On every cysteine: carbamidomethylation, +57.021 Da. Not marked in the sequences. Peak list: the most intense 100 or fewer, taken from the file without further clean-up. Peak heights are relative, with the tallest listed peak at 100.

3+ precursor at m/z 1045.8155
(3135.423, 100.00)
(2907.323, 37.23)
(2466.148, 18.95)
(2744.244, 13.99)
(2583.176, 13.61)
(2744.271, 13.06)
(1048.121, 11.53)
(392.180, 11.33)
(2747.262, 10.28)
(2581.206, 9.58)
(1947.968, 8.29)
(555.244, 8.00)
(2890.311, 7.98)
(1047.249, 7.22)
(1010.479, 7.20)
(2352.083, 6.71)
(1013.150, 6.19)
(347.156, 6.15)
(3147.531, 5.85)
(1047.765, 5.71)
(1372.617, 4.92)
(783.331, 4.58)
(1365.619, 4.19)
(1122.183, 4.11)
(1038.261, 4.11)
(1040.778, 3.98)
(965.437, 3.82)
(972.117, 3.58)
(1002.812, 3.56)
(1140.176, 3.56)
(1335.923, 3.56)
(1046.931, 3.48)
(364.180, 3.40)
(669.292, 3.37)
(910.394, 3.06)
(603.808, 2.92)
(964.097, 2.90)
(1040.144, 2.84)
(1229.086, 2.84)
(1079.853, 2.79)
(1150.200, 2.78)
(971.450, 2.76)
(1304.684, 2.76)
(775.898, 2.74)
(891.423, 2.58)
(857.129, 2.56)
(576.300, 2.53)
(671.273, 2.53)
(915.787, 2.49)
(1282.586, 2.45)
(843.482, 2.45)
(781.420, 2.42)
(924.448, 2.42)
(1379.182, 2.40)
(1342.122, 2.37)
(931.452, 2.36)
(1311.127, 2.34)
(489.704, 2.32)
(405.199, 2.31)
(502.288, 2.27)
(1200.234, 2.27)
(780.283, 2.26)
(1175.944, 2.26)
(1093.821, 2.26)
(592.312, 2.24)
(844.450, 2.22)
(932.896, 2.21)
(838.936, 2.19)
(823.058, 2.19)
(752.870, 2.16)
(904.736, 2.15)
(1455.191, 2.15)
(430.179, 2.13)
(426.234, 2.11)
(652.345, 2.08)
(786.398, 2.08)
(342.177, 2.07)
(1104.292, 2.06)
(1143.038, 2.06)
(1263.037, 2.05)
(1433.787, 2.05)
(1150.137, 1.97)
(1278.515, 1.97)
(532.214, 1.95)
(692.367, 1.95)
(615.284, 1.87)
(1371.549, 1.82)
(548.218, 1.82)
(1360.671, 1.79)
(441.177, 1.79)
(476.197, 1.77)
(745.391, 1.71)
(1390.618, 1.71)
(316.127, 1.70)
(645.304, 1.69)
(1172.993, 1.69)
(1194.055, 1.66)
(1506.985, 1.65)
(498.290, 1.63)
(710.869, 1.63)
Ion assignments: 364.180 is a3, 392.180 is b3, 405.199 is y3, 441.177 is int. YYN, 555.244 is b4, 603.808 is y10^2, 652.345 is y11^2, 669.292 is b5, 783.331 is b6, 1040.144 is parent-NH3^3, 1282.586 is y22-NH3^2, 1372.617 is y23^2, 1947.968 is y17, 2581.206 is y22, 2744.244 is y23, 2890.311 is y24-NH3, 2907.323 is y24, 3135.423 is parent
Interpretation: DIYYNNM[Oxidation]EEICGGEKPYLSPDILEEK (prob. 90%)
Modified residues: oxidation on M7
Molecular formula: C137H207N31O49S2
Precursor mass error: +4.7 ppm
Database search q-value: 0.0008
Protein: Atlastin-3 (Atl3, Q91YH5)
Residues: 361-386
Taxon: Mus musculus
Neutral mass: 3134.425 Da
Residues whose order the peaks leave open: D1-I2, M7-E9, I10-K15, Y17-L23, E24-K26

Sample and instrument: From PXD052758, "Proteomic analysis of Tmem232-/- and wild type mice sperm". Taxon: Mus musculus. Experimental condition: material: sperm from caudal epididymis; time: 8 weeks old; multiplexed genotypes: Tmem232 knockout and wild type. The peptides come from proteins digested with trypsin. What were the spectra measured on? timsTOF Pro. Processing: isotope clusters collapsed and converted to charge 1; other peaks left as measured.